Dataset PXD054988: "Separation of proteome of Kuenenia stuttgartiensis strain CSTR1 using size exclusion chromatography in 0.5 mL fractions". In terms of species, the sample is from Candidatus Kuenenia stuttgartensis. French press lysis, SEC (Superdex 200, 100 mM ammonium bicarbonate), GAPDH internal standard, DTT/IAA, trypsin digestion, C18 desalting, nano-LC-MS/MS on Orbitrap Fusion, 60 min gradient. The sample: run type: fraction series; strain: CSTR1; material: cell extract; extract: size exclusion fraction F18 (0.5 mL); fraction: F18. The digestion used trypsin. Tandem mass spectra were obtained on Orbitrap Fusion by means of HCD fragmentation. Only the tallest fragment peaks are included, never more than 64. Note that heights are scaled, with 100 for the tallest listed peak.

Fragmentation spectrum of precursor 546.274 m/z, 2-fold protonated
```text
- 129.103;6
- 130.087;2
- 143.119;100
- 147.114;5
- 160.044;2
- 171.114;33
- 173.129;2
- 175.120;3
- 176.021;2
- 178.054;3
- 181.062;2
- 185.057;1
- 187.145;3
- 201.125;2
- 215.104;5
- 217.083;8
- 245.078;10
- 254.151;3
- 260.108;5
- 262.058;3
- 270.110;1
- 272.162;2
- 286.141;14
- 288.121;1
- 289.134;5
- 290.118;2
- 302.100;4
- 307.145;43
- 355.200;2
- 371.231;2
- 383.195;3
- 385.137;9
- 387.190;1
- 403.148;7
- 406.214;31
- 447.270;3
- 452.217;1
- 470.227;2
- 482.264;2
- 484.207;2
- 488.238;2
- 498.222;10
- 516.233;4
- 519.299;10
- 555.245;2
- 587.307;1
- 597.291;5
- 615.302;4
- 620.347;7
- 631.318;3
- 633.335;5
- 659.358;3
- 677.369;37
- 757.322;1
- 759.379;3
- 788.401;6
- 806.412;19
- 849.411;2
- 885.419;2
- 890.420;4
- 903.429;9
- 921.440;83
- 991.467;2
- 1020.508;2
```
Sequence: AVDEGTIVC(cam)K
Chance of being right: 0.99
Close rivals: nothing close
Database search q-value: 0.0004
Measured neutral mass: 1090.533 Da
Fragment annotation: 143.119 -> a2+, 921.440 -> y8+, 307.145 -> y2+, 677.369 -> y6+, 171.114 -> b2+, 406.214 -> y3+, 806.412 -> y7+, 286.141 -> b3+, 245.078 -> internal-DE, 519.299 -> y4+, 903.429 -> y8-H2O+, 217.083 -> internal-DE-CO, 403.148 -> internal-DEGT, 620.347 -> y5+, 129.103 -> y1-H2O+, 788.401 -> y7-H2O+, 147.114 -> y1+, 215.104 -> internal-VD, 260.108 -> internal-VC(cam), 289.134 -> y2-H2O+, 302.100 -> internal-DEG, 254.151 -> internal-GTI-H2O, 659.358 -> y6-H2O+, 371.231 -> internal-GTIV, 290.118 -> y2-NH3+, 130.087 -> y1-NH3+, 1020.508 -> y9+, 272.162 -> internal-GTI, 555.245 -> b6-H2O+, 452.217 -> y8-H2O++, 270.110 -> internal-EGT-H2O, 288.121 -> internal-EGT